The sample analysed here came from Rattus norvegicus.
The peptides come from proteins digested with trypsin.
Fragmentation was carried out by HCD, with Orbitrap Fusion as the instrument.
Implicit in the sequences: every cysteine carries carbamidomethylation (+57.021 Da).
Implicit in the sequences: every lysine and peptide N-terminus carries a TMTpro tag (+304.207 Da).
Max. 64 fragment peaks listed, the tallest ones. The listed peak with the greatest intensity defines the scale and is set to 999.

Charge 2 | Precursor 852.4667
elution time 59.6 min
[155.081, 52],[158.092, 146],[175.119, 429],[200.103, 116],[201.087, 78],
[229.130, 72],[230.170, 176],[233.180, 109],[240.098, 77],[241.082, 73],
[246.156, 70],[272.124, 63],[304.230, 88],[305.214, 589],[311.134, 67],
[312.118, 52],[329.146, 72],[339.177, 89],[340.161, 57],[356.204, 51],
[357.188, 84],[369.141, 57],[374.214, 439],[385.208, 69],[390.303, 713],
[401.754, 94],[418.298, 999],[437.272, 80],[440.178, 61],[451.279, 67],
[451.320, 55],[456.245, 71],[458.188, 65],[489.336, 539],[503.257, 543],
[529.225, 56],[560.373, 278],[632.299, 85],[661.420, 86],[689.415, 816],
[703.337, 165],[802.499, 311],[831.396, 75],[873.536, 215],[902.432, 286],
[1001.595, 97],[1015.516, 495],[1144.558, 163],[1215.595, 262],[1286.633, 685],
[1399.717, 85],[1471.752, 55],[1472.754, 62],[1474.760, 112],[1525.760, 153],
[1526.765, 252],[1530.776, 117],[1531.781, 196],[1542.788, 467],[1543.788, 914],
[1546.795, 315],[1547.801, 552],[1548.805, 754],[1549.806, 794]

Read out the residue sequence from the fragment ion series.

For precursor m/z 852.4667 and charge 2+: neutral mass 1702.919 Da.

We read the y series from the C-terminus, starting from water plus a proton (19.018):
y1 175.119: +156.101 = R
y2 246.156: +71.037 = A
y3 374.214: +128.058 = Q
y4 503.257: +129.043 = E
y5 632.299: +129.042 = E
y6 703.337: +71.038 = A
y7 831.396: +128.059 = Q
y8 902.432: +71.036 = A
y9 1015.516: +113.084 = L/I
y10 1144.558: +129.042 = E
y11 1215.595: +71.037 = A
y12 1286.633: +71.038 = A
What remains between the final y ion and the whole peptide (MH+)? 417.29 = L/I with the terminal +304.21

Reading the b ions from the N-terminus, with a proton (1.007) as the start:
b1 418.298: +417.291 = L/I with the terminal +304.21
b2 489.336: +71.038 = A
b3 560.373: +71.037 = A
b4 689.415: +129.042 = E
b5 802.499: +113.084 = L/I
b6 873.536: +71.037 = A
b7 1001.595: +128.059 = Q

Answer: the peptide is IAAEIAQAEEQAR, with calculated mass 1702.917 Da. The masses do not tell L from I, so that choice is not read from the ladders.

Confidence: 99%
Fragment assignments:
- 418.298: b1
- 689.415: b4
- 390.303: a1
- 1286.633: y12
- 305.214: whole tag
- 503.257: y4
- 489.336: b2
- 1015.516: y9
- 374.214: y3
- 175.119: y1
- 802.499: b5
- 902.432: y8
- 560.373: b3
- 1215.595: y11
- 873.536: b6
- 703.337: y6
- 1144.558: y10
- 158.092: y1-NH3
- 200.103: internal AQ
- 1001.595: b7
- 661.420: a4
- 632.299: y5
- 357.188: y3-NH3
- 201.087: internal AE
- 831.396: y7
- 229.130: y2-NH3
- 329.146: internal QAE
- 246.156: y2
- 385.208: internal AAEI
- 311.134: internal QAE-H2O
- 458.188: internal QAEE
- 272.124: internal AAE
- 356.204: y3-H2O